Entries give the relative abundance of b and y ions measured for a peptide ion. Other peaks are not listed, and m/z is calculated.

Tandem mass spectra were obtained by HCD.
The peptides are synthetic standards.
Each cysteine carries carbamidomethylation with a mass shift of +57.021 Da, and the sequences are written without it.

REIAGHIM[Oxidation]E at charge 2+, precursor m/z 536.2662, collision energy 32
(148.060,2) (y1), (286.151,2) (b2), (295.096,55) (y2), (332.680,98) (b6^2+), (389.222,42) (b7^2+), (399.235,3) (b3), (408.180,16) (y3), (462.740,51) (b8^2+), (470.272,6) (b4), (527.294,26) (b5),
(545.239,2) (y4), (602.260,3) (y5), (664.353,100) (b6), (673.297,2) (y6), (777.437,40) (b7), (786.381,1) (y7)

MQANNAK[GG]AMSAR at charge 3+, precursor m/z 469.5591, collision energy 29
(175.119,9) (y1), (246.156,7) (y2), (260.106,19) (b2), (331.143,5) (b3), (333.188,26) (y3), (389.205,7) (y6^2+), (424.724,6) (y7^2+), (464.229,42) (y4), (481.745,6) (y8^2+), (535.266,100) (y5),
(538.767,4) (y9^2+), (559.229,5) (b5), (574.285,9) (y10^2+), (638.315,6) (y11^2+), (777.404,23) (y6), (848.441,9) (y7), (962.484,5) (y8), (1076.527,2) (y9)

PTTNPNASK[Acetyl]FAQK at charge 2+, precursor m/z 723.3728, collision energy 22
(147.113,7) (y1), (199.108,15) (b2), (275.171,7) (y2), (300.155,9) (b3), (346.208,11) (y3), (414.198,52) (b4), (493.277,13) (y4), (516.777,22) (y9^2+), (550.772,2) (b10^2+), (573.799,7) (y10^2+),
(624.323,17) (y11^2+), (625.294,2) (b6), (663.382,6) (y5), (674.846,12) (y12^2+), (696.331,10) (b7), (750.414,19) (y6), (783.363,2) (b8), (821.452,6) (y7), (935.495,11) (y8), (953.469,6) (b9),
(1032.547,100) (y9), (1100.537,7) (b10), (1146.590,23) (y10), (1171.574,5) (b11), (1247.638,28) (y11), (1299.633,5) (b12), (1348.686,5) (y12)

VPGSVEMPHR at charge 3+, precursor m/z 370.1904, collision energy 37
(156.593,2) (y2^2+), (175.119,86) (y1), (197.128,6) (b2), (205.119,15) (y3^2+), (254.150,2) (b3), (312.178,29) (y2), (341.182,15) (b4), (409.231,100) (y3), (540.271,35) (y4), (669.314,35) (y5),
(768.382,8) (y6), (855.414,5) (y7), (912.436,16) (y8)

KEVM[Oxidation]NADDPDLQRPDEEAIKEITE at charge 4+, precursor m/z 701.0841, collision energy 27
(148.060,71) (y1), (249.108,26) (y2), (258.145,4) (b2), (309.649,10) (b5^2+), (345.168,10) (b6^2+), (357.213,8) (b3), (402.681,3) (b7^2+), (460.195,8) (b8^2+), (504.249,8) (b4), (618.292,20) (b5),
(619.330,24) (y5), (628.318,100) (y16^3+), (666.660,6) (y17^3+), (689.329,13) (b6), (715.362,12) (y12^2+), (732.414,13) (y6), (764.857,6) (b13^2+), (779.391,29) (y13^2+), (804.356,17) (b7), (814.048,12) (b21^3+),
(835.933,32) (y14^2+), (851.743,5) (b22^3+), (893.447,31) (y15^2+), (919.383,66) (b8), (935.418,6) (b16^2+), (941.973,43) (y16^2+), (999.487,7) (y17^2+), (999.939,19) (b17^2+), (1035.458,12) (b18^2+), (1057.000,8) (y18^2+),
(1092.000,10) (b19^2+), (1131.462,5) (b10)

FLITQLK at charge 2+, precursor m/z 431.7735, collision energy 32
(147.113,7) (y1), (260.197,21) (y2), (261.160,24) (b2), (301.697,1) (y5^2+), (388.255,13) (y3), (489.303,59) (y4), (602.387,100) (y5), (715.471,28) (y6)

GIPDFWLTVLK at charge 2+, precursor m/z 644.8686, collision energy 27
(147.113,2) (y1), (171.113,3) (b2), (260.197,1) (y2), (460.313,3) (y4), (559.816,100) (y9^2+), (573.397,3) (y5), (759.476,5) (y6), (906.545,8) (y7), (1021.572,7) (y8), (1118.625,15) (y9)

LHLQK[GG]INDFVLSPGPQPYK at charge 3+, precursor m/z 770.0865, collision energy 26
(147.113,5) (y1), (251.150,21) (b2), (310.176,2) (y2), (364.234,8) (b3), (393.711,19) (y7^2+), (407.229,13) (y3), (437.227,7) (y8^2+), (492.293,7) (b4), (538.796,7) (b8^2+), (612.330,20) (b9^2+),
(632.340,9) (y5), (661.864,35) (b10^2+), (689.362,12) (y6), (718.406,13) (b11^2+), (734.431,6) (b5), (761.922,13) (b12^2+), (786.414,100) (y7), (847.515,11) (b6), (873.446,67) (y8), (908.983,3) (y15^2+),
(951.515,4) (b16^2+), (961.558,4) (b7), (986.531,73) (y9), (1029.555,7) (y17^2+), (1076.585,7) (b8), (1085.599,20) (y10), (1223.653,6) (b9), (1232.667,5) (y11), (1322.722,6) (b10), (1347.694,2) (y12),
(1435.806,4) (b11), (1461.737,3) (y13), (1522.838,2) (b12)

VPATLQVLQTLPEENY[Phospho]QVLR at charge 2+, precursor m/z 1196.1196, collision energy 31
(175.119,4) (y1), (369.213,5) (b4), (482.297,3) (b5), (610.356,43) (b6), (709.424,24) (b7), (822.508,15) (b8), (872.403,4) (y6), (950.567,4) (b9), (1051.615,4) (b10), (1227.541,100) (y9),
(1340.625,21) (y10), (1441.672,31) (y11), (1682.815,22) (y13)

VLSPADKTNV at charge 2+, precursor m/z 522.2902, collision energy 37
(118.086,6) (y1), (213.160,100) (b2), (232.129,4) (y2), (300.192,17) (b3), (333.177,4) (y3), (372.698,92) (y7^2+), (416.214,13) (y8^2+), (461.272,13) (y4), (463.751,2) (b9^2+), (576.299,18) (y5),
(647.336,21) (y6), (744.389,25) (y7), (831.421,16) (y8)